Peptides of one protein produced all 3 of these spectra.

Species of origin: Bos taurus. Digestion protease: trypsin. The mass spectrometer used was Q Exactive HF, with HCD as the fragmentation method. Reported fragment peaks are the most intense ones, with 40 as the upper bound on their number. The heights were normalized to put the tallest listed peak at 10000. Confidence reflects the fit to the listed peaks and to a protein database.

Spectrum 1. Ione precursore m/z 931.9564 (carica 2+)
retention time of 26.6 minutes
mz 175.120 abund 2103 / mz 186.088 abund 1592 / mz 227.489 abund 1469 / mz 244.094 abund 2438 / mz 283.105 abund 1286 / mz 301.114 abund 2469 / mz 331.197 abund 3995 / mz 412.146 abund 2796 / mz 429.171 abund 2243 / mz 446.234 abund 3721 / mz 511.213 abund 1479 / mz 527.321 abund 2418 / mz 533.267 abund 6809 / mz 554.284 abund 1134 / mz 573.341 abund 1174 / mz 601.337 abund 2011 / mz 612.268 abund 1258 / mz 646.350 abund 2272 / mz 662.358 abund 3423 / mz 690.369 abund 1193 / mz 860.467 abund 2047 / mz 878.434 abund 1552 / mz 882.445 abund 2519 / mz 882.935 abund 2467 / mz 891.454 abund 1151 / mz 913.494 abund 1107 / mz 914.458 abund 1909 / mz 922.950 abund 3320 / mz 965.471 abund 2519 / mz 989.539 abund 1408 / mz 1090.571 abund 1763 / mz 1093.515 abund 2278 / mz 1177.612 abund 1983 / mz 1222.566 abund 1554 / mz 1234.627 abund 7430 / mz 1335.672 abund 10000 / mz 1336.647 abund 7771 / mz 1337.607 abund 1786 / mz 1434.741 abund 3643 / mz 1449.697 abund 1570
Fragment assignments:
| m/z | ion |
|---|---|
| 175.120 | y1 +R |
| 446.234 | y4 +PSS |
| 533.267 | y5 +S |
| 646.350 | y6 +I |
| 989.539 | y9 +ETL |
| 1090.571 | y10 +T |
| 1177.612 | y11 +S |
| 1234.627 | y12 +G |
| 1335.672 | y13 +T |
| 1434.741 | y14 +V |
| 244.094 | b2 +QD |
| 301.114 | b3 +G |
| 429.171 | b4 +Q |
| 283.105 | b3-H2O |
| 412.146 | b4-NH3 |
| 511.213 | b5-NH3 |
| 612.268 | b6-NH3 |
| 922.950 | parent-H2O^2 |
| 186.088 | internal GQ |
ID: QDGQVTGSTETLISPSSR, 99%

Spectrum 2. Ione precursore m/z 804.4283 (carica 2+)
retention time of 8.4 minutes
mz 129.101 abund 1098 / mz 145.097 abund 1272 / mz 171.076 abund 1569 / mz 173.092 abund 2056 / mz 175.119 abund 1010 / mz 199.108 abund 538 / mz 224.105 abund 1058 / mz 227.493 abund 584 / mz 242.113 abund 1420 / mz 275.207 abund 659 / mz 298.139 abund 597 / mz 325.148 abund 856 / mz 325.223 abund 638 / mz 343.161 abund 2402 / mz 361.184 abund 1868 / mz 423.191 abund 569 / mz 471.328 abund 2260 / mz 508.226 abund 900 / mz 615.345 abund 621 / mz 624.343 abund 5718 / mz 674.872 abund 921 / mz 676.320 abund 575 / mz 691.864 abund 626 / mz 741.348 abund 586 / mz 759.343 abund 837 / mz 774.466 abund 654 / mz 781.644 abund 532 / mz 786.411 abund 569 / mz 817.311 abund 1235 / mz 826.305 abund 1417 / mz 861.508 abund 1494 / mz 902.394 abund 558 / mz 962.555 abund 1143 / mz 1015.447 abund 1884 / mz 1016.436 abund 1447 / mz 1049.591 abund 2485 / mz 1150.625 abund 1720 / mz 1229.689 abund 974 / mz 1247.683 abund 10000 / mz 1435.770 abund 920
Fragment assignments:
| m/z | ion |
|---|---|
| 275.207 | y2 +KK |
| 471.328 | y4 +PV |
| 774.466 | y7 +TTT |
| 861.508 | y8 +S |
| 962.555 | y9 +T |
| 1049.591 | y10 +S |
| 1150.625 | y11 +T |
| 1247.683 | y12 +P |
| 624.343 | y12^2 |
| 674.872 | y13^2 +T |
| 1435.770 | y14 +S |
| 173.092 | b2 +AT |
| 129.101 | y1-H2O |
| 1229.689 | y12-H2O |
| 615.345 | y12-H2O^2 |
| 242.113 | b3-H2O |
| 343.161 | b4-H2O |
| 145.097 | a2 |
| 199.108 | internal TP |
| 325.223 | internal PVK |
ID: ATSTPTSTSTTTPVKK, 99%

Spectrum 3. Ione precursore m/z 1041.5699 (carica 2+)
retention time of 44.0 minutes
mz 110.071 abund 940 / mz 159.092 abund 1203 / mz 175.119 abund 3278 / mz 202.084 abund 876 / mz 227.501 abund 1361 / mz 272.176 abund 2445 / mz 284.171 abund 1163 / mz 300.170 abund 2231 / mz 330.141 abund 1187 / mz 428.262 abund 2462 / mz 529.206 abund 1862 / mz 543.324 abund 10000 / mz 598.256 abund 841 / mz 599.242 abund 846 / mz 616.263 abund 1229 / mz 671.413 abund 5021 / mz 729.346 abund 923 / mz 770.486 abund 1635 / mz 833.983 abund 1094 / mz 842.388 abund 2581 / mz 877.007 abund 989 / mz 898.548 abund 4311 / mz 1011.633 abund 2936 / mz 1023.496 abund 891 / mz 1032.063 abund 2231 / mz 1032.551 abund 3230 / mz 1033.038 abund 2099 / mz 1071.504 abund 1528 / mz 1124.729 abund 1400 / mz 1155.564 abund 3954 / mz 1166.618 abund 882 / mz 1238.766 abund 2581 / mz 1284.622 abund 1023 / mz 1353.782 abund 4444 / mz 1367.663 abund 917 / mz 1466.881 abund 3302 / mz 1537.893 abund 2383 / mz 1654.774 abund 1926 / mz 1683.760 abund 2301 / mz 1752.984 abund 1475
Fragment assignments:
| m/z | ion |
|---|---|
| 175.119 | y1 +R |
| 543.324 | y5 |
| 671.413 | y6 +K |
| 770.486 | y7 +V |
| 898.548 | y8 +Q |
| 1011.633 | y9 +I |
| 1124.729 | y10 +L |
| 1238.766 | y11 +N |
| 1353.782 | y12 +D |
| 1466.881 | y13 +L |
| 1537.893 | y14 +A |
| 1752.984 | y16 +SQ |
| 877.007 | y16^2 |
| 202.084 | b2 +SN |
| 330.141 | b3 +Q |
| 616.263 | b6 +SQA |
| 729.346 | b7 +L |
| 1071.504 | b10 +DNL |
| 428.262 | y4-H2O |
| 598.256 | b6-H2O |
| 599.242 | b6-NH3 |
| 1032.551 | parent-H2O^2 |
| 1033.038 | parent-NH3^2 |
ID: SNQSQALDNLIQVKPSALR, 99%

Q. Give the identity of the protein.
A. Sciellin (SCEL, A0A3Q1LGF4).

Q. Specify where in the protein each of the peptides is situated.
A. ATSTPTSTSTTTPVKK (143-158), SNQSQALDNLIQVKPSALR (521-539), QDGQVTGSTETLISPSSR (565-582).

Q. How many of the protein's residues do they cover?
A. A total of 53 of 719 residues (7%).